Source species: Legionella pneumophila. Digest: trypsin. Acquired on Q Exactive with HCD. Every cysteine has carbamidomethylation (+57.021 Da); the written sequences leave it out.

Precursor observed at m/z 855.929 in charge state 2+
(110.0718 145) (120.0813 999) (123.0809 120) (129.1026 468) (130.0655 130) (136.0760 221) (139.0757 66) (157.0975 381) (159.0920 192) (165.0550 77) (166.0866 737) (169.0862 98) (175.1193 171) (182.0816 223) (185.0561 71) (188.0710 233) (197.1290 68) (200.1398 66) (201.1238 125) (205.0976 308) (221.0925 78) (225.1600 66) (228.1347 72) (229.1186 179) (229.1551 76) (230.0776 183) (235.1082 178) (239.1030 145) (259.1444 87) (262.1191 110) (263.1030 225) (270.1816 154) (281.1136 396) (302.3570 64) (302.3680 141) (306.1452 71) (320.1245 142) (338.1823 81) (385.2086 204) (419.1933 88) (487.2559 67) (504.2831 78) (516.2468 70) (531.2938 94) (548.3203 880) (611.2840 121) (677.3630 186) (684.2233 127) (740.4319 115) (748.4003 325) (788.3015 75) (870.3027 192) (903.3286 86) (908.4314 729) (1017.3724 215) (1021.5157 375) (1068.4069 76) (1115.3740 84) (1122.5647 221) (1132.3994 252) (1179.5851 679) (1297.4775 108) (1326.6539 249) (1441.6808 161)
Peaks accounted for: 120.0813 (imm. F), 129.1026 (a2), 136.0760 (imm. Y), 157.0975 (b2), 175.1193 (y1), 201.1238 (internal LD-CO), 205.0976 (internal FG), 229.1186 (internal LD), 235.1082 (internal DF-CO), 263.1030 (internal DF), 270.1816 (b3), 306.1452 (internal FGT), 320.1245 (internal DFG), 338.1823 (y2), 385.2086 (b4), 531.2938 (y4-NH3), 548.3203 (y4), 677.3630 (y5), 748.4003 (y6), 908.4314 (y7), 1021.5157 (y8), 1122.5647 (y9), 1179.5851 (y10), 1326.6539 (y11), 1441.6808 (y12)
Best match: GVLDFGTLCAEPLYR
Assignment confidence: secure, 99%
Molecular formula: C77H119N19O23S
Theoretical neutral mass: 1709.8447 Da
Intensity explained: 59%
Bond coverage: 12 of 14
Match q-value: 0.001
From protein: Uncharacterized protein (Q9RDY7)
Location: 415-429
Taxon: Legionella pneumophila
Observed mass: 1709.843 Da
Order not shown by the fragments: G1-V2, P12-L13